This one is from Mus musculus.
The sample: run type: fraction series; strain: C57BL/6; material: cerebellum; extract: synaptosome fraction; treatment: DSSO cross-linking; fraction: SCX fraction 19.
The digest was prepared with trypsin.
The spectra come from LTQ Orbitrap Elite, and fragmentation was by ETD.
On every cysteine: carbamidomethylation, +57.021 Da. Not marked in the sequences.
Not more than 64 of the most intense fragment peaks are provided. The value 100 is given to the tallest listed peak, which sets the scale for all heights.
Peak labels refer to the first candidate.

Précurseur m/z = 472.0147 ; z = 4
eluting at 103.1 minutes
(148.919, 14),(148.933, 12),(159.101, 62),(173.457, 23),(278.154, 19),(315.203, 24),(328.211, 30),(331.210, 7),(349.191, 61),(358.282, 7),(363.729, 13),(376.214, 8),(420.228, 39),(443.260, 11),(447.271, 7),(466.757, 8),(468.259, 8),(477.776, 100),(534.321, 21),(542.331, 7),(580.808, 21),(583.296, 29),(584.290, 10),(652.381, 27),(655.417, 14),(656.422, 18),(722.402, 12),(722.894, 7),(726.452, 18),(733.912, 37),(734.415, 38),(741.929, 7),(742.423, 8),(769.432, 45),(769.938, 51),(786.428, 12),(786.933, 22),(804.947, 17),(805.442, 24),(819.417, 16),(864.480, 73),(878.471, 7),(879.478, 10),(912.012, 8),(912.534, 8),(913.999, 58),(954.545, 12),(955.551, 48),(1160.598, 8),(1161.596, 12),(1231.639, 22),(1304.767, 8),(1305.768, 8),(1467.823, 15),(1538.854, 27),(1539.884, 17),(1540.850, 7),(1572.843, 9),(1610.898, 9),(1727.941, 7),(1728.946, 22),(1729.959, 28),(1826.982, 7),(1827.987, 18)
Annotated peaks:
- 159.101: z1
- 315.203: z2
- 443.260: z3
- 542.331: z4
- 655.417: z5
- 328.211: z5++
- 726.452: z6
- 363.729: z6++
- 954.545: z8
- 477.776: z8++
- 534.321: z9++
- 652.381: z11++
- 733.912: z12++
- 769.432: z13++
- 804.947: z14++
- 878.471: z15++
- 278.154: c2
- 349.191: c3
- 420.228: c4
- 583.296: c5
- 819.417: c7
- 466.757: c8++
- 1160.598: c10
- 580.808: c10++
- 1231.639: c11
- 722.402: c13++
- 786.428: c14++
- 1727.941: c15
- 864.480: c15++
- 656.422: z5+H
- 955.551: z8+H
- 1304.767: z11+H
- 1467.823: z12+H
- 734.415: z12++ 13C
- 769.938: z13++ 13C
- 786.933: c14++ 13C
- 805.442: z14++ 13C
- 1305.768: z11+H 13C
Interpretation: LM[+15.9949]AAYVHLMPALVQRR
Posterior probability: 99%
Lower-ranked matches: -
Mods: oxidation on M2
Monoisotopic mass: 1884.0226 Da
Error: +3.7 ppm
Order taken from the database: V6-H7, M9-P10